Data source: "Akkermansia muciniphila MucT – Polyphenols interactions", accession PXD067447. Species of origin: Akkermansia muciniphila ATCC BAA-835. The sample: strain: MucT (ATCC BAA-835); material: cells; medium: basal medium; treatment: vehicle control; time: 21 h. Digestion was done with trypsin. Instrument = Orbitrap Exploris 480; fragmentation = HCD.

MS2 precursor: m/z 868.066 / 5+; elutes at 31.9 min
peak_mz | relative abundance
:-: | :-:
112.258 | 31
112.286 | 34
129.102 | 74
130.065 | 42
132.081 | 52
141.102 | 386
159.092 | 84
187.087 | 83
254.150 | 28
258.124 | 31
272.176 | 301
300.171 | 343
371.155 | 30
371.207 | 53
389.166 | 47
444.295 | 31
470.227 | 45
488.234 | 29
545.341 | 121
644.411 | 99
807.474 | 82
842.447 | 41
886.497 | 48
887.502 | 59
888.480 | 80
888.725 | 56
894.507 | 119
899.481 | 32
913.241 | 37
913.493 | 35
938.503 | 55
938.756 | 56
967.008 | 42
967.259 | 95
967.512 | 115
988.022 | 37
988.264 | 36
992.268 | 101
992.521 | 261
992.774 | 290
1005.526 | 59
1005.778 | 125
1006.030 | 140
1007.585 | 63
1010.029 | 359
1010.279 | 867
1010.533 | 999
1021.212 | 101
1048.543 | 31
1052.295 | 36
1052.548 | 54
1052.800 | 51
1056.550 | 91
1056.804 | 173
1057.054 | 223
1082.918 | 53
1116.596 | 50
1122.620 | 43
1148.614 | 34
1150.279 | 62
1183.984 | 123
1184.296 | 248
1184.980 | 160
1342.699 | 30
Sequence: IWATDTVTTTGKPAALTLKPDRNEIKGDGYDLSYVTVAVR (90%)
Modifications: none
Molecular formula: C193H311N51O62
Matched intensity: 23%
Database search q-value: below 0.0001
Organism: Akkermansia muciniphila
Precursor neutral mass: 4335.294 Da
Ion assignments:
159.092,immonium W
272.176,a2+
300.171,b2+
371.207,b3+
389.166,internal ATDT
444.295,y4+
545.341,y5+
644.411,y6+
807.474,y7+
894.507,y8+
1007.585,y9+
1021.212,y28+++
1082.918,y30+++
1116.596,y31+++
1122.620,y10+
1150.279,y32+++
1183.984,y33+++
1342.699,y12+